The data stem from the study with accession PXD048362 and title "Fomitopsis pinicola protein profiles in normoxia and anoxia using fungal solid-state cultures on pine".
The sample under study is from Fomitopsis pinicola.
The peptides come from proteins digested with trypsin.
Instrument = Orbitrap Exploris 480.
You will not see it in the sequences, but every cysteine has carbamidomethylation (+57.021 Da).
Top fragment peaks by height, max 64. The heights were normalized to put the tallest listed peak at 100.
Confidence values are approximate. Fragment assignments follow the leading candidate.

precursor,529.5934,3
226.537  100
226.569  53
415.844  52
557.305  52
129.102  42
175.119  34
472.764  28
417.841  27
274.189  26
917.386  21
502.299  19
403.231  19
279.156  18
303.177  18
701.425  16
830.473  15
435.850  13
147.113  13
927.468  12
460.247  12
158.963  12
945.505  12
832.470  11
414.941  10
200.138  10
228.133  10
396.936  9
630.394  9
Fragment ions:
mz,ion
175.119,y1 +R
274.189,y2 +V
460.247,y4 +EG
557.305,y5 +P
279.156,y5^2
200.138,b2 +AK
917.386,b8
Best hit: AKKDDDDELPEGVR (0.90)
Modified residues: none
Formula: C65H107N19O27
Theoretical neutral mass: 1585.7584 Da
Mass error: -0.0 ppm
Share of listed intensity explained: 26%
Bond coverage: 6 of 13
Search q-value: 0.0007
Source protein: DNA sliding clamp PCNA (FOMPIDRAFT_1168664, S8DW16)